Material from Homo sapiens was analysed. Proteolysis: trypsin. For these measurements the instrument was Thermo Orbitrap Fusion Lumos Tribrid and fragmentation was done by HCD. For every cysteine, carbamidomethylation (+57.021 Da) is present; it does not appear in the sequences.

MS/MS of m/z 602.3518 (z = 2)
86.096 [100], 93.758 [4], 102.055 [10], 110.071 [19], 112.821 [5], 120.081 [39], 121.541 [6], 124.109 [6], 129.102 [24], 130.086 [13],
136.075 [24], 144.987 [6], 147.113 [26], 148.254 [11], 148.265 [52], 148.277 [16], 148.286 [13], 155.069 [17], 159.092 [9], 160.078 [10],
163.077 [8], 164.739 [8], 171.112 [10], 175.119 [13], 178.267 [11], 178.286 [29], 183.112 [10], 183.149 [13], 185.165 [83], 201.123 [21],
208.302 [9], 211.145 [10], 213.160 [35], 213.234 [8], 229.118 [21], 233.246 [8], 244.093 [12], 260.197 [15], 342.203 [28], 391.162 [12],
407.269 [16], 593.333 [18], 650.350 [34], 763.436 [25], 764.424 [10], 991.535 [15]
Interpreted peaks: 147.113: y1 +K, 260.197: y2 +L, 407.269: y3 +F, 593.333: y5 +GE, 650.350: y6 +G, 763.436: y7 +L, 991.535: y9 +EV, 213.160: b2 +LV, 342.203: b3 +E, 129.102: y1-H2O, 130.086: y1-NH3, 185.165: a2, 171.112: internal-LG, 201.123: internal-VE-CO, 229.118: internal-VE, 244.093: internal-GGE, 391.162: internal-GGEF, 86.096: imm L/I, 102.055: imm E, 120.081: imm F
ID: LVEVLGGEFLK
Match confidence: 99%
Formula: C57H94N12O16; Precursor mass error: -1.7 ppm; Share of listed intensity explained: 62%; Bond coverage: 8 of 10; Protein match: Importin subunit beta-1 (KPNB1, Q14974); Protein's organism: Homo sapiens; Peptide ends: one end was not made by the enzyme; Order not shown by the fragments: L1-V2, G7-E8